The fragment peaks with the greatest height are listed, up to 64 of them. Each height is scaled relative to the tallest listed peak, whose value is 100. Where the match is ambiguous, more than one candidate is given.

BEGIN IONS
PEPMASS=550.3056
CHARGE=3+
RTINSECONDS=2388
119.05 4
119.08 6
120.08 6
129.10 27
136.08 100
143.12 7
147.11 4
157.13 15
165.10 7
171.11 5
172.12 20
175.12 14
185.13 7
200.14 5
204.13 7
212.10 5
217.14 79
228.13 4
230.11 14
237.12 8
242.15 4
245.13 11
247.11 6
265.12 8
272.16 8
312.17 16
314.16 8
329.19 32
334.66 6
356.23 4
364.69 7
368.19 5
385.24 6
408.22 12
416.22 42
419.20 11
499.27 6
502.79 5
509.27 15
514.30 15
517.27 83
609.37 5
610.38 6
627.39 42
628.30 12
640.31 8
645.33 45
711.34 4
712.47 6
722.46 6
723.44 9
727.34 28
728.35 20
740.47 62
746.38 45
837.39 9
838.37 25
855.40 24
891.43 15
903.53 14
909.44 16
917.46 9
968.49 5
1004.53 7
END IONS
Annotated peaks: 175.12 -> y1, 329.19 -> y3, 165.10 -> y3^2, 416.22 -> y4, 517.27 -> y5, 645.33 -> y6, 746.38 -> y7, 909.44 -> y8, 356.23 -> b3, 514.30 -> b5, 740.47 -> b7, 903.53 -> b8, 502.79 -> b9^2, 312.17 -> y3-17, 628.30 -> y6-17, 314.16 -> y6-18^2, 364.69 -> y7-18^2, 891.43 -> y8-18, 609.37 -> b6-18, 722.46 -> b7-18, 723.44 -> b7-17, 712.47 -> a7, 157.13 -> internal AL-28, 185.13 -> internal AL, 200.14 -> internal NL-28, 212.10 -> internal TQ-18, 228.13 -> internal NL, 230.11 -> internal TQ, 237.12 -> internal YT-28, 247.11 -> internal YT-18, 265.12 -> internal YT, 272.16 -> internal LSA, 385.24 -> internal LSAL, 136.08 -> immonium Y
Proposed peptide: KNLSALLYTQTSPGR, very strong, 99%
Modifications: none
Precursor error: +0.3 ppm
Order not fixed by the main ion series: K1-L3, S4-A5, P13-G14
Looks chimeric with: MIQSMTGFGK, 2+, precursor 550.27. Ions: 147.11 -> y1, 204.13 -> y2, 245.13 -> b2, 408.22 -> y4, 509.27 -> y5, 640.31 -> y6, 727.34 -> y7, 855.40 -> y8, 968.49 -> y9

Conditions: Organism: Maribacter sp. MAR_2009_72. Sample details: strain: MAR_2009_72 (DSM 29384); material: cells; medium: HaHa_100V with 0.3 g/L casamino acids; treatment: galactose; dose: 2 g/L; time: harvest at OD600 0.25. The peptides result from digestion with trypsin. Spectra from Q Exactive HF, fragmentation method HCD.